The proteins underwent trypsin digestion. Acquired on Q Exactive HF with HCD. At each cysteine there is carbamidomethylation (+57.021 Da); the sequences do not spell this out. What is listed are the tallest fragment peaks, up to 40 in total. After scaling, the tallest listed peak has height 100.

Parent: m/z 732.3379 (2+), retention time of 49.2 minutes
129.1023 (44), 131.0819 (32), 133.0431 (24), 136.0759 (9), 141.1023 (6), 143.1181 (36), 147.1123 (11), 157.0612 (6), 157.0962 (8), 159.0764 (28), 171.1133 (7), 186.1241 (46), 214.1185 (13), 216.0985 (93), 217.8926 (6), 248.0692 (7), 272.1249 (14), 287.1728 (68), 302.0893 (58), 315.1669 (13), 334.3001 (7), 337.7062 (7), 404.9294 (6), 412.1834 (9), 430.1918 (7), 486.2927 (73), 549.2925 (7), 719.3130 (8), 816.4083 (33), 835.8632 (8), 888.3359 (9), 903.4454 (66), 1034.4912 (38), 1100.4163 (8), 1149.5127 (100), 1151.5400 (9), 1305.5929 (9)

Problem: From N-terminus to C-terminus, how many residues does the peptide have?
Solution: A total of 14 residues.

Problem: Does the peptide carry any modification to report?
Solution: The answer is no.

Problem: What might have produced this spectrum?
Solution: SAGVDMSSNEPLEK (prob. 99%)

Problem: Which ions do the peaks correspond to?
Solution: 1149.5127 = y10, 216.0985 = b3, 486.2927 = y4, 287.1728 = a4, 903.4454 = y8, 129.1023 = y1-H2O, 1034.4912 = y9, 816.4083 = y7, 131.0819 = a2, 159.0764 = b2, 272.1249 = GVD internal, 315.1669 = b4, 147.1123 = y1, 412.1834 = b5-H2O, 1305.5929 = y12, 157.0962 = GV internal, 430.1918 = b5

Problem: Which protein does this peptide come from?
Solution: Oligopeptidase F (BSQ49_00910, A0A3S6QM91, Liquorilactobacillus hordei), residues 565 to 578.

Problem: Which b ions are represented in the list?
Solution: b2, b3, b4 and b5.

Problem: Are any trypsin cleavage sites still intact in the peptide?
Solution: No site was missed.